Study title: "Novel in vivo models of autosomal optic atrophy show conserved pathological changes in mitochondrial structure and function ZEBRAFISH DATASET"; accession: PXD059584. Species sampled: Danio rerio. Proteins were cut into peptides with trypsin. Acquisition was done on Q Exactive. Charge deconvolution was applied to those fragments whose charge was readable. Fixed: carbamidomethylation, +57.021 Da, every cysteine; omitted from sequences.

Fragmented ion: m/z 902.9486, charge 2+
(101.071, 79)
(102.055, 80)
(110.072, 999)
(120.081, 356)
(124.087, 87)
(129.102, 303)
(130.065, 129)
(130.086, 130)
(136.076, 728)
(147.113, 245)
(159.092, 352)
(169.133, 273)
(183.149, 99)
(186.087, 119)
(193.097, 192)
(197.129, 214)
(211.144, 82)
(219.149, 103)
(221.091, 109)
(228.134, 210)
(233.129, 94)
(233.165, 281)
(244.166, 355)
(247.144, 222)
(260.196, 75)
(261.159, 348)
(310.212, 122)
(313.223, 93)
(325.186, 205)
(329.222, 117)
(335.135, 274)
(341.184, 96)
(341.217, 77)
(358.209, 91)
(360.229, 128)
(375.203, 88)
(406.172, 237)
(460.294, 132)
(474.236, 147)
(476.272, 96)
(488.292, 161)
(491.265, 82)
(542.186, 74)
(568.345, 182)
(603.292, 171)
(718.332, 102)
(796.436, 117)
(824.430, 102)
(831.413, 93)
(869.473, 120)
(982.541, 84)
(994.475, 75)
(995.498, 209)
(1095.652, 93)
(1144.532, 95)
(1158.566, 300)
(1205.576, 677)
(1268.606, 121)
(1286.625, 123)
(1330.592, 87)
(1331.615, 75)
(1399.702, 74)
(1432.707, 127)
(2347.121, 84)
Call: GYNALQYYENLSELK
ID confidence: 90%
Modifications: none | Molecular formula: C82H121N19O27 | Theoretical neutral mass: 1803.8679 Da | Precursor mass error: +8.1 ppm | Matched intensity: 29% | Bonds covered: 9 of 14 | From protein: Glycogen phosphorylase, liver form isoform X2 (pygl, A0AC58H0W7) | Location: 735-749 | Precursor neutral mass: 1803.883 Da | Residues whose order the peaks leave open: G1-Y2, Y8-L11, S12-E13
Peaks accounted for: 101.071 (imm. Q), 102.055 (imm. E), 129.102 (y1-H2O), 130.086 (y1-NH3), 136.076 (imm. Y), 147.113 (y1), 193.097 (a2), 221.091 (b2), 260.196 (y2), 335.135 (b3), 406.172 (b4), 476.272 (y4), 995.498 (y8), 1158.566 (y9), 1268.606 (y10-H2O), 1286.625 (y10), 1399.702 (y11)